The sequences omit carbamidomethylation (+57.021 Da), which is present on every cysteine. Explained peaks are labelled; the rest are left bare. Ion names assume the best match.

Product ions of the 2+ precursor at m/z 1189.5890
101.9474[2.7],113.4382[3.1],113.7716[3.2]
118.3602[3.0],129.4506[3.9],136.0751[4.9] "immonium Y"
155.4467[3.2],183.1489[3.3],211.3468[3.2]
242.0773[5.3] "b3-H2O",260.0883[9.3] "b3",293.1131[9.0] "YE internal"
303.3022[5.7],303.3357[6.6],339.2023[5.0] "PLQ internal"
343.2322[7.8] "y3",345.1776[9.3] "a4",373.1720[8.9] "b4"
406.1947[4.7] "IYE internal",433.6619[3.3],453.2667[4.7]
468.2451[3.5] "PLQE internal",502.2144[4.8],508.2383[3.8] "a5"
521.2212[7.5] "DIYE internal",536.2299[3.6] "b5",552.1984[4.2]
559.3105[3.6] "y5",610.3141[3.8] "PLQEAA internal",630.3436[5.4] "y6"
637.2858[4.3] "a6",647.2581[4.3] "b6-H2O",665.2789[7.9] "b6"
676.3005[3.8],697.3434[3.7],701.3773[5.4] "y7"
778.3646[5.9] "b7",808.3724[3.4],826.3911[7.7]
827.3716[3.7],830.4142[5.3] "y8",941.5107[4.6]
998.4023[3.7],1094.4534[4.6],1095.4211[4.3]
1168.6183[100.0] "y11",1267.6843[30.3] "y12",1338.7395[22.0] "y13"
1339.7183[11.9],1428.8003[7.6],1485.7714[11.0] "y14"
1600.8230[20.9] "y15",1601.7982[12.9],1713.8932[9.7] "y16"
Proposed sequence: GSDIYEIDFAVPLQEAASEPVK - 99%
Precursor mass error: -2.3 ppm; Share of listed intensity explained: 72%; Precursor neutral mass: 2377.163 Da

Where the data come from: The proteins had been digested by trypsin. These are HCD spectra.